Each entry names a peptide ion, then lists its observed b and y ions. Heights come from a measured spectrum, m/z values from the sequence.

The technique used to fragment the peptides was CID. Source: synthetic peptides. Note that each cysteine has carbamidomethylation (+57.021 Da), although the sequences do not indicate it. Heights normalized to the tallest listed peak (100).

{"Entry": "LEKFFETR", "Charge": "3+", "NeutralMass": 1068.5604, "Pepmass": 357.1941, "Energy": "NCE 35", "peak_list": [[175.119,2,"y1"],[243.134,17,"b2"],[259.652,1,"b4^2"],[276.167,33,"y2"],[276.642,5,"y4^2"],[333.186,7,"b5^2"],[350.177,3,"y5^2"],[397.708,6,"b6^2"],[405.209,36,"y3"],[414.224,72,"y6^2"],[478.745,100,"y7^2"],[518.297,3,"b4"],[552.278,10,"y4"],[699.346,14,"y5"]]}

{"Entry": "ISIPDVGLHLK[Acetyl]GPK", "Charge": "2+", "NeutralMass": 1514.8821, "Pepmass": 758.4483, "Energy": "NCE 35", "peak_list": [[301.187,2,"y3"],[471.293,3,"y4"],[495.808,11,"y9^2"],[553.322,1,"y10^2"],[584.377,3,"y5"],[601.848,100,"y11^2"],[625.356,2,"b6"],[658.390,13,"y12^2"],[701.906,4,"y13^2"],[721.436,8,"y6"],[834.520,2,"y7"],[891.541,15,"y8"],[932.520,2,"b9"],[990.609,7,"y9"],[1045.604,2,"b10"],[1105.636,3,"y10"],[1202.689,25,"y11"],[1215.710,4,"b11"]]}

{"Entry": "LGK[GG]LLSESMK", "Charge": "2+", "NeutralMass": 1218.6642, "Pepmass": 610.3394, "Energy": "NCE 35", "peak_list": [[278.153,4,"y2"],[365.185,20,"y3"],[413.251,67,"b3"],[471.766,2,"b8^2"],[494.228,15,"y4"],[525.287,87,"y8^2"],[526.335,49,"b4"],[553.797,61,"y9^2"],[581.260,100,"y5"],[639.419,45,"b5"],[694.344,72,"y6"],[726.451,10,"b6"],[807.428,88,"y7"],[855.493,11,"b7"],[942.525,7,"b8"],[1049.566,3,"y8"],[1073.566,10,"b9"],[1106.587,5,"y9"]]}

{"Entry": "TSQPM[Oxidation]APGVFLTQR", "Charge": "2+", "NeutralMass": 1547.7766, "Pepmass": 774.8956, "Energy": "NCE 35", "peak_list": [[303.178,1,"y2"],[404.225,4,"y3"],[517.309,4,"y4"],[561.234,2,"b5"],[568.300,1,"y10^2"],[616.826,100,"y11^2"],[632.271,11,"b6"],[664.378,10,"y5"],[680.856,11,"y12^2"],[885.413,5,"b9"],[917.520,35,"y8"],[988.557,7,"y9"],[1032.482,3,"b10"],[1145.566,3,"b11"],[1232.646,27,"y11"]]}

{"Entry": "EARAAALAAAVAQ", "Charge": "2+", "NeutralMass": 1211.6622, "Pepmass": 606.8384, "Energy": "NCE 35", "peak_list": [[201.087,3,"b2"],[218.114,27,"y2"],[317.182,10,"y3"],[357.188,2,"b3"],[377.714,1,"b8^2"],[388.219,10,"y4"],[413.233,5,"b9^2"],[428.225,1,"b4"],[448.751,38,"b10^2"],[459.256,12,"y5"],[498.285,100,"b11^2"],[499.262,4,"b5"],[530.293,13,"y6"],[533.804,84,"b12^2"],[542.317,6,"y12^2"],[570.299,11,"b6"],[643.377,4,"y7"],[683.383,14,"b7"],[714.414,3,"y8"],[754.421,15,"b8"],[785.452,1,"y9"],[825.458,22,"b9"],[856.489,1,"y10"],[896.495,26,"b10"],[995.563,69,"b11"],[1066.600,47,"b12"]]}

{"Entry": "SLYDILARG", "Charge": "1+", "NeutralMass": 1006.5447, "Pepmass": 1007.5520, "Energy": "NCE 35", "peak_list": [[364.187,2,"b3"],[416.262,5,"y4"],[479.214,10,"b4"],[529.346,100,"y5"],[592.298,7,"b5"],[644.373,6,"y6"],[705.382,5,"b6"],[776.419,4,"b7"],[807.436,2,"y7"],[920.520,1,"y8"],[932.520,27,"b8"]]}